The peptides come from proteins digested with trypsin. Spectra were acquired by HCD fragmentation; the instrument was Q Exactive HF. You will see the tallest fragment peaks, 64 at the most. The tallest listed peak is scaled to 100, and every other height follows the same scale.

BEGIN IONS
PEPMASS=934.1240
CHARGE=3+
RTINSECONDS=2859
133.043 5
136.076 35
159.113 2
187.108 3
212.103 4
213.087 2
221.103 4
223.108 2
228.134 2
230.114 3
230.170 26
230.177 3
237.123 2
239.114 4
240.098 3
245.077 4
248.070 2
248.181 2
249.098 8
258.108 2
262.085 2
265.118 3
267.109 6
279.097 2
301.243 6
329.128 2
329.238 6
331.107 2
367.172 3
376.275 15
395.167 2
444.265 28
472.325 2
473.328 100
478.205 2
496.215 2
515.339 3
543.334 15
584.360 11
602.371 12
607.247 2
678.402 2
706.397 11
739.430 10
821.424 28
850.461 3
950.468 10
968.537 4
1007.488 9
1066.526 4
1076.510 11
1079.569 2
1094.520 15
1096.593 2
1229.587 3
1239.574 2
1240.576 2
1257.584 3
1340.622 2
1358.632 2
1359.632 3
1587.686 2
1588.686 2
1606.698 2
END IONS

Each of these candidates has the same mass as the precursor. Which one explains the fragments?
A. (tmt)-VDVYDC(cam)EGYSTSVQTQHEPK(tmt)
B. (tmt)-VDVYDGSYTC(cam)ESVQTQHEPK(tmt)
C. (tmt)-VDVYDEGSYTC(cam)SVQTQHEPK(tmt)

Pick C, (tmt)-VDVYDEGSYTC(cam)SVQTQHEPK(tmt). Looking at matched b and y ions, we get 11 for A, 12 for B and 16 for C.

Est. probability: 99%
Annotation: 133.04 imm(C(cam)), 136.08 imm(Y), 159.11 internal SV-CO, 187.11 internal SV, 212.10 internal QT-H2O, 228.13 internal VQ, 230.11 internal QT, 230.17 cleaved tag, 237.12 internal YT-CO, 239.11 internal HE-CO, 245.08 internal DE, 248.07 internal C(cam)S, 249.10 internal HE-H2O, 262.09 internal TC(cam), 265.12 internal YT, 267.11 internal HE, 279.10 internal YD, 301.24 a(1), 329.24 b(1), 367.17 internal TQH, 376.28 y(1), 395.17 internal QHE, 444.27 b(2), 473.33 y(2), 496.22 internal TQHE, 515.34 a(3), 543.33 b(3), 584.36 y(3)-H2O, 602.37 y(3), 678.40 a(4), 706.40 b(4), 739.43 y(4), 821.42 b(5), 850.46 y(5)-NH3, 950.47 b(6), 968.54 y(6), 1007.49 b(7), 1066.53 a(8), 1076.51 b(8)-H2O, 1079.57 y(7)-NH3, 1094.52 b(8), 1096.59 y(7), 1229.59 a(9), 1239.57 b(9)-H2O, 1240.58 b(9)-H2O isotope, 1257.58 b(9), 1340.62 b(10)-H2O, 1358.63 b(10), 1359.63 b(10) isotope, 1587.69 b(12)-H2O, 1588.69 b(12)-H2O isotope